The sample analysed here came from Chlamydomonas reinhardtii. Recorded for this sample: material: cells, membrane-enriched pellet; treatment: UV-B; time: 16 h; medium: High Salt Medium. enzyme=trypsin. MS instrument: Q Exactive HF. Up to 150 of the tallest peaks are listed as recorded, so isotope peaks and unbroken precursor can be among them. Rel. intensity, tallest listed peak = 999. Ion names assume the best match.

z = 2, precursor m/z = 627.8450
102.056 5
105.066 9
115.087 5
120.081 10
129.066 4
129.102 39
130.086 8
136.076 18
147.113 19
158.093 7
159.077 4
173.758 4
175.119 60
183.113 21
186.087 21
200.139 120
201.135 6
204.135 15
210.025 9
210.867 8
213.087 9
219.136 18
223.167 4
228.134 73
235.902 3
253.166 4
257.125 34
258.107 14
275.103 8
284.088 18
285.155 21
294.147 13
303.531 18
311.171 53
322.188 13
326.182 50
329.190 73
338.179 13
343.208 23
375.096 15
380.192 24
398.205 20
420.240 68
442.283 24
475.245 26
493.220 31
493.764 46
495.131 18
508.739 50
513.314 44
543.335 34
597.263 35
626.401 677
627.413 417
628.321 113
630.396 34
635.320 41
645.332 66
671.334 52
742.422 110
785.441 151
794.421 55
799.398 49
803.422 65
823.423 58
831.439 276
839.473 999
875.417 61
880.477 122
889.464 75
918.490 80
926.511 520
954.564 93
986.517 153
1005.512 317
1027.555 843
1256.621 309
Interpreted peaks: 175.119 is y1, 442.283 is y4, 513.314 is y5, 343.208 is y7++, 742.422 is y8, 839.473 is y9, 420.240 is y9++, 926.511 is y10, 1027.555 is y11, 228.134 is b2, 158.093 is y1-NH3, 311.171 is b3-H2O, 398.205 is b4-H2O, 200.139 is a2, 129.066 is internal-GA
Best candidate: NLTSPGATAAVPR
Reliability: secure
Mods: none
Backbone bonds with an ion: 8 of 12
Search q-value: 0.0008
Order not shown by the fragments: N1-L2, A7-T8, A10-P12